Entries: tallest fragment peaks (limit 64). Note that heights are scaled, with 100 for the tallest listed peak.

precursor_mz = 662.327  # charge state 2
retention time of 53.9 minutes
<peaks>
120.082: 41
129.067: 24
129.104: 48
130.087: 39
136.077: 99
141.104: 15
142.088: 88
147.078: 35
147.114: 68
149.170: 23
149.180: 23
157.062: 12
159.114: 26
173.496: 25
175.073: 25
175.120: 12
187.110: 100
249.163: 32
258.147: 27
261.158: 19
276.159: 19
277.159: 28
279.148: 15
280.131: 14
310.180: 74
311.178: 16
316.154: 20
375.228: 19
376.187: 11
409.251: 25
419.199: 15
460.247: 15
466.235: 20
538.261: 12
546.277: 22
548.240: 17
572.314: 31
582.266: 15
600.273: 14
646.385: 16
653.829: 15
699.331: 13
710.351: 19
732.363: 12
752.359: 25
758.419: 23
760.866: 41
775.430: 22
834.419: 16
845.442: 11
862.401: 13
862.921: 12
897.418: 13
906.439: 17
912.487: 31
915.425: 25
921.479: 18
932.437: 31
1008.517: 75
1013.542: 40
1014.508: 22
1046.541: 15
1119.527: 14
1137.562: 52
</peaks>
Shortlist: {"K[+58.0055]ESYSVYVYK": 0.75}
Precursor neutral mass: 1322.639 Da
Fragment annotation: 147.114: y1+; 310.180: y2+; 409.251: y3+; 572.314: y4+; 758.419: y6+; 921.479: y7+; 1008.517: y8+; 1137.562: y9+; 316.154: b2+; 752.359: b6+; 915.425: b7+; 1014.508: b8+; 129.104: y1-H2O+; 130.087: y1-NH3+; 548.240: b4-H2O+; 897.418: b7-H2O+; 159.114: a1+; 653.829: parent-NH3++; 136.077: imm Y

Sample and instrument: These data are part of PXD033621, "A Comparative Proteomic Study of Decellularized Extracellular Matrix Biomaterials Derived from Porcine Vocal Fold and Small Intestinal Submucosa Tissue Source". The sample was obtained from Sus scrofa. The sample: material: small intestinal submucosa; treatment: decellularized (commercial). Peptides were produced with trypsin as the protease. Which instrument? Orbitrap Fusion.